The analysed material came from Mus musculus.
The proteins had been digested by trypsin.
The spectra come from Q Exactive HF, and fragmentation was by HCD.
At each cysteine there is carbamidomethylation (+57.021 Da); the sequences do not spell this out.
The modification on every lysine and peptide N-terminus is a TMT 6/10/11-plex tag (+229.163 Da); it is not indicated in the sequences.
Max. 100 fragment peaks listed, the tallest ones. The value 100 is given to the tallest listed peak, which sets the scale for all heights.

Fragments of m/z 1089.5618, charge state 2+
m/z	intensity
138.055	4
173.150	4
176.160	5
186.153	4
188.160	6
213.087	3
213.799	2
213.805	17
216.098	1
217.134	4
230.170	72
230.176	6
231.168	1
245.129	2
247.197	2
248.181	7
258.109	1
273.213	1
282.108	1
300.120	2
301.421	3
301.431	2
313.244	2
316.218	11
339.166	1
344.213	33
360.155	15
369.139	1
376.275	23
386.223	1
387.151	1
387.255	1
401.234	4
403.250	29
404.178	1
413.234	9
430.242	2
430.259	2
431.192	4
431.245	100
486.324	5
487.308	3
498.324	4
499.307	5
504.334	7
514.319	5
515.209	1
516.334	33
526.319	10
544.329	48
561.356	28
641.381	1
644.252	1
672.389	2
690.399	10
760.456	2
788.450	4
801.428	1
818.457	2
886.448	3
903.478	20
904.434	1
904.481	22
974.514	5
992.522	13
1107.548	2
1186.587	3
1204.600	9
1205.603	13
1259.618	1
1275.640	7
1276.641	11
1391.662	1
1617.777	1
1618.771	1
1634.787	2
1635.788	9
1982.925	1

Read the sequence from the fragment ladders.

With a charge of 2+, the precursor at m/z 1089.5618 amounts to 2177.109 Da as a neutral molecule.

From the C-terminus, the y series, with water plus one proton (19.018) as its origin:
y1 376.275: +357.257 = K(+229.16)
y2 504.334: +128.059 = Q
y3 561.356: +57.022 = G
y4 690.399: +129.043 = E
y5 818.457: +128.058 = Q
y7 992.522: +174.065 = a gap consistent with S + S
y8 1107.548: +115.026 = D
y9 1204.600: +97.052 = P
y10 1275.640: +71.040 = A
y? 1634.787: +359.147 = a gap (residues unknown)
Delta mass, final y ion to intact peptide (MH+): 543.33 = a gap (residues unknown)

b ladder as read from the N-terminus, with a proton (1.007) as the base:
b1 344.213: +343.206 = N with the terminal +229.16
b2 431.245: +87.032 = S
b3 544.329: +113.084 = L/I
b4 641.381: +97.052 = P
b5 788.450: +147.069 = F
b6 903.478: +115.028 = D
b7 974.514: +71.036 = A
b9 1186.587: +212.073 = perhaps D + P (order unknown)

Sequence with mass gaps: NSLPFDAPD[174.065]QEGQK. L stands for leucine or isoleucine, which have the same mass.

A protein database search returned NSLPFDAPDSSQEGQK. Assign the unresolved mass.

SS accounts for the 174.065 gap (calc. 174.064).
Its calculated mass is 2177.101 Da, and the precursor gives 2177.109.

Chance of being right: 0.99
Identified fragments: [(213.087, "internal PD"), (216.098, "internal SQ"), (217.134, "internal PF-CO"), (230.170, "tag ion"), (245.129, "internal PF"), (258.109, "internal QE"), (282.108, "internal PDS-H2O"), (300.120, "internal PDS"), (316.218, "a1"), (344.213, "b1"), (360.155, "internal PFD"), (376.275, "y1"), (387.151, "internal PDSS"), (403.250, "a2"), (413.234, "b2-H2O"), (431.192, "internal PFDA"), (431.245, "b2"), (486.324, "y2-H2O"), (487.308, "y2-NH3"), (504.334, "y2"), (515.209, "internal PDSSQ"), (516.334, "a3"), (526.319, "b3-H2O"), (544.329, "b3"), (561.356, "y3"), (641.381, "b4"), (644.252, "internal PDSSQE"), (672.389, "y4-H2O"), (690.399, "y4"), (760.456, "a5"), (788.450, "b5"), (801.428, "y5-NH3"), (818.457, "y5"), (886.448, "b6-NH3"), (903.478, "b6"), (904.481, "b6 isotope"), (974.514, "b7"), (992.522, "y7"), (1107.548, "y8"), (1186.587, "b9"), (1204.600, "y9"), (1205.603, "y9 isotope"), (1275.640, "y10"), (1276.641, "y10 isotope"), (1634.787, "y13")]